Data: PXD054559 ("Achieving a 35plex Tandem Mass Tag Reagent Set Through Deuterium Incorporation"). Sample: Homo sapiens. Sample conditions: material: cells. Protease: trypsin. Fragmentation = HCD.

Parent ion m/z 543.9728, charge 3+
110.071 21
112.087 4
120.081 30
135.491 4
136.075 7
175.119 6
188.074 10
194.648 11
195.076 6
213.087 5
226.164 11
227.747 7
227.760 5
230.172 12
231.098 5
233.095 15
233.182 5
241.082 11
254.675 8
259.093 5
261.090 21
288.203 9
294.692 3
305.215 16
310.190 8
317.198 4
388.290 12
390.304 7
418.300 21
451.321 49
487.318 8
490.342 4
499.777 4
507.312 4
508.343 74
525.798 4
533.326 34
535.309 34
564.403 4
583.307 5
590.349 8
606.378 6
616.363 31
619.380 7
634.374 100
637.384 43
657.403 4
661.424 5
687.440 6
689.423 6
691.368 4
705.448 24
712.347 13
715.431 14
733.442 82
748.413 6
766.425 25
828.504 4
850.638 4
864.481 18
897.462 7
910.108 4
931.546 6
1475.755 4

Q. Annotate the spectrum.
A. 634.37 [b3], 733.44 [b4], 508.34 [y2], 451.32 [y1], 637.38 [y3], 533.33 [b2], 616.36 [b3-H2O], 766.43 [y4], 705.45 [a4], 418.30 [b1], 261.09 [int ME], 864.48 [b5], 305.22 [tag ion], 233.10 [int ME-CO], 715.43 [b4-H2O], 226.16 [y1++], 241.08 [int EE-H2O], 310.19 [y3-H2O++], 254.68 [y2++], 619.38 [y3-H2O], 897.46 [y5], 390.30 [a1], 606.38 [a3], 748.41 [y4-H2O], 259.09 [int EE], 231.10 [int EE-CO]

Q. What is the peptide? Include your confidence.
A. [TMTpro]-IDTVMEEGK[TMTpro] (prob. 99%)

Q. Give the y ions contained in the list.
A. y1, y2, y3, y4 and y5.